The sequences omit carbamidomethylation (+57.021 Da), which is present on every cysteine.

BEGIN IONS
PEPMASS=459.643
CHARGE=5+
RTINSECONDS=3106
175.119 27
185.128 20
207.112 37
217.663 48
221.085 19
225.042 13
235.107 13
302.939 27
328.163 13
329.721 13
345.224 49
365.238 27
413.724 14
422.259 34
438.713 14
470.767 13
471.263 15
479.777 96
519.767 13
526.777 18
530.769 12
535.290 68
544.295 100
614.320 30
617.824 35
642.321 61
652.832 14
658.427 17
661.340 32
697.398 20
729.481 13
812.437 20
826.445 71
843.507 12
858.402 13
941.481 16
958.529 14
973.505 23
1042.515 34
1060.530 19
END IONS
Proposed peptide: AIIRENEFSFEDNAIRGGKK (confidence 0.99)
PTMs: none
Molecular formula: C100H160N30O32
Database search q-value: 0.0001
Organism: Homo sapiens
Ion assignments: [(185.128, "b(2)"), (207.112, "internal FS-CO"), (235.107, "internal FS"), (329.721, "y(6) 2+"), (365.238, "y(7) 2+"), (413.724, "b(7) 2+"), (422.259, "y(8) 2+"), (470.767, "y(9)-H2O 2+"), (471.263, "y(9)-NH3 2+"), (479.777, "y(9) 2+"), (530.769, "b(9) 2+"), (535.290, "y(10)-H2O 2+"), (544.295, "y(10) 2+"), (617.824, "y(11) 2+"), (652.832, "y(12)-NH3 2+"), (658.427, "y(6)"), (661.340, "y(12) 2+"), (697.398, "b(6)"), (729.481, "y(7)"), (826.445, "b(7)"), (843.507, "y(8)"), (958.529, "y(9)"), (973.505, "b(8)"), (1042.515, "b(9)-H2O"), (1060.530, "b(9)")]

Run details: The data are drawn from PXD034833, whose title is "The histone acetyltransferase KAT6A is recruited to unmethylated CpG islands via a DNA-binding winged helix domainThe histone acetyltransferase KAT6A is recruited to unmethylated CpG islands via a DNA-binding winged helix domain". The biological source of the sample is Homo sapiens. Recorded for this sample: strain: HEK293; material: cells; extract: FLAG immunoprecipitation. Proteins were digested with trypsin. Spectra were acquired by HCD fragmentation; the instrument was Q Exactive HF.